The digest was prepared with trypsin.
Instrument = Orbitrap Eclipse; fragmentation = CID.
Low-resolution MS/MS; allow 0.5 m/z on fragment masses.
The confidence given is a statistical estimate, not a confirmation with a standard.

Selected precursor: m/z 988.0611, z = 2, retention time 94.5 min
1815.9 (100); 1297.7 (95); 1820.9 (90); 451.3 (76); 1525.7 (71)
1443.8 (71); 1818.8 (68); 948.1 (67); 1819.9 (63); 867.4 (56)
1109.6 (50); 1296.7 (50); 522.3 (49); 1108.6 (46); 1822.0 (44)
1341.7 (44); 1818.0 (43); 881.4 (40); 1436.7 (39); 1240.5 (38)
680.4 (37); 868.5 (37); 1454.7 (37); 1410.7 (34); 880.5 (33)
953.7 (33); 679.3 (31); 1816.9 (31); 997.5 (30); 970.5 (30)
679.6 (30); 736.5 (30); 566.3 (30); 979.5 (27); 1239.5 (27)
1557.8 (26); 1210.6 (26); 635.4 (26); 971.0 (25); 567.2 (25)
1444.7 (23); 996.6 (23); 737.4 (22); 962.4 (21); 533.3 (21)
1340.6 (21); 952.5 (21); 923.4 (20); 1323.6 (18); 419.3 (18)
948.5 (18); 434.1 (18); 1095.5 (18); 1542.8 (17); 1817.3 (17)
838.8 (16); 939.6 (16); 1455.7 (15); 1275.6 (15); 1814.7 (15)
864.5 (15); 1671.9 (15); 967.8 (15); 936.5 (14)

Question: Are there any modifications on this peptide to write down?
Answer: Yes, record a TMTpro tag on the N-terminus and a TMTpro tag on K12.

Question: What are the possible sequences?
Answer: (+304.21)-NFISNVEMTLAK(+304.21)
ID confidence: 99%

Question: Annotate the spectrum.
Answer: 451.3 [y1]; 522.3 [y2]; 635.4 [y3]; 736.5 [y4]; 867.4 [y5]; 996.6 [y6]; 1095.5 [y7]; 1296.7 [y9]; 419.3 [b1]; 566.3 [b2]; 679.3 [b3]; 880.5 [b5]; 1108.6 [b7]; 1239.5 [b8]; 1340.6 [b9]; 1323.6 [b9-NH3]; 868.5 [y5 M+1]